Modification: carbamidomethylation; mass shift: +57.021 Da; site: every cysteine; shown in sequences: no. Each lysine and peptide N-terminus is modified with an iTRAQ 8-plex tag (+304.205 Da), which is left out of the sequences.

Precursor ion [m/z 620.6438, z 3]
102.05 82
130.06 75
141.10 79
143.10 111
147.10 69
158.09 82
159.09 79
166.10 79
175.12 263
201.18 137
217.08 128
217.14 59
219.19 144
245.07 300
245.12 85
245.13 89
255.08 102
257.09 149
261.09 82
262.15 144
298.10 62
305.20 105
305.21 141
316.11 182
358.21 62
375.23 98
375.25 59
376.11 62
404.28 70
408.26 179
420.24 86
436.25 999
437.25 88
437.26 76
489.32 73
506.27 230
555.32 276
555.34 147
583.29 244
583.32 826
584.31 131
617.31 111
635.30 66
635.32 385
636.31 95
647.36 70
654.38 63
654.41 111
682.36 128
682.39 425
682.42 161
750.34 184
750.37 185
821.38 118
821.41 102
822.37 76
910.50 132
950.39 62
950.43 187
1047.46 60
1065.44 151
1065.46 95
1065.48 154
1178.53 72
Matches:
- MFVLDEADEMLSR | secure, 99%
Mods: only the fixed ones; Chemical formula: C73[13C]7H130N19[15N]O26S2; Precursor error: -0.9 ppm; Intensity explained: 60%; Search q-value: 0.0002; Precursor neutral mass: 1858.910 Da
Explained peaks:
102.05 82 immonium E
130.06 75 unknown
141.10 79 unknown
143.10 111 unknown
147.10 69 unknown
158.09 82 y1-NH3
159.09 79 unknown
166.10 79 unknown
175.12 263 y1
201.18 137 unknown
217.08 128 unknown
217.14 59 unknown
219.19 144 unknown
245.07 300 DE internal
245.12 85 y2-NH3
245.13 89 y4-NH3²⁺
255.08 102 unknown
257.09 149 unknown
261.09 82 unknown
262.15 144 y2
298.10 62 DEA-H2O internal
305.20 105 unknown
305.21 141 intact tag
316.11 182 DEA internal
358.21 62 y3-NH3
375.23 98 y3
375.25 59 unknown
376.11 62 unknown
404.28 70 unknown
408.26 179 a1
420.24 86 unknown
436.25 999 b1
437.25 88 unknown
437.26 76 unknown
489.32 73 unknown
506.27 230 y4
555.32 276 a2
555.34 147 unknown
583.29 244 unknown
583.32 826 b2
584.31 131 unknown
617.31 111 y5-H2O
635.30 66 unknown
635.32 385 y5
636.31 95 unknown
647.36 70 unknown
654.38 63 unknown
654.41 111 unknown
682.36 128 unknown
682.39 425 b3
682.42 161 unknown
750.34 184 y6
750.37 185 unknown
821.38 118 y7
821.41 102 unknown
822.37 76 unknown
910.50 132 b5
950.39 62 unknown
950.43 187 y8
1047.46 60 y9-H2O
1065.44 151 unknown
1065.46 95 y9
1065.48 154 unknown
1178.53 72 y10

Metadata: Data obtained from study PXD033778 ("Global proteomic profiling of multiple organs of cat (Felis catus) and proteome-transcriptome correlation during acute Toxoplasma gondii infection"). Material from Felis catus was analysed. Experimental condition: time: 7 days post-infection. The sample was digested using trypsin. The experiment used TripleTOF 5600 as its mass spectrometer.